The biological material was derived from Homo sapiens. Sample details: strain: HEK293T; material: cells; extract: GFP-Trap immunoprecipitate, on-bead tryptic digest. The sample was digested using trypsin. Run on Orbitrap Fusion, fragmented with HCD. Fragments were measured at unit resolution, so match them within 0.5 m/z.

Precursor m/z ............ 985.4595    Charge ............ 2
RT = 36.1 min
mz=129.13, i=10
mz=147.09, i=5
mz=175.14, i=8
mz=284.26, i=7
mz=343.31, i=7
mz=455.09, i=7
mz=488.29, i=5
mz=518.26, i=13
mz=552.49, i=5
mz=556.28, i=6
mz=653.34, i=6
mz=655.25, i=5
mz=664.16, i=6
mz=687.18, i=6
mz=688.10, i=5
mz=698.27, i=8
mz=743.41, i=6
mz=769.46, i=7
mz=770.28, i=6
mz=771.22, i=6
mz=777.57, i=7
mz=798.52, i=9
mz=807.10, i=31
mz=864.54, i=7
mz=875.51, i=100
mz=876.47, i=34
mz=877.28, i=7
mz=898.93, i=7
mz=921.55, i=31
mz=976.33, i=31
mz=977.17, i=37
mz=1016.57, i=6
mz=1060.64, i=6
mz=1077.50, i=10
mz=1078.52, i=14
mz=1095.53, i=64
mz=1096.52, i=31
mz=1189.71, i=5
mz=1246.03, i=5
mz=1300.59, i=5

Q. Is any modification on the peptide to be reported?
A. No, nothing to report.

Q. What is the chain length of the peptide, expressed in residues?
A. Number of residues: 17.

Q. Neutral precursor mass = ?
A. 1968.904 Da = 2 × (m/z − 1.00728).

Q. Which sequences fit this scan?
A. LEDFRVDPPMGEEGNHK (prob. 99%)

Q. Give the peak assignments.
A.
ion	m/z
y1 +K	147.09
y2 +H	284.26
y4 +GN	455.09
y10	1095.53
y12^2 +VD	655.25
y14^2 +FR	807.10
y15^2 +D	864.54
b7	875.51
y1-H2O	129.13
y10-H2O	1077.50
y10-NH3	1078.52
b4-NH3	488.29
b6-NH3	743.41
precursor-H2O^2	976.33
b7+i	876.47
y10+i	1096.52

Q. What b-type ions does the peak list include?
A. b7.

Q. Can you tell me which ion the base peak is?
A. The peak at m/z 875.51 is assigned to b7, which represents the first 7 residues (LEDFRVD), charge 1+.

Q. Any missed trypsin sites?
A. missed=1; after R5.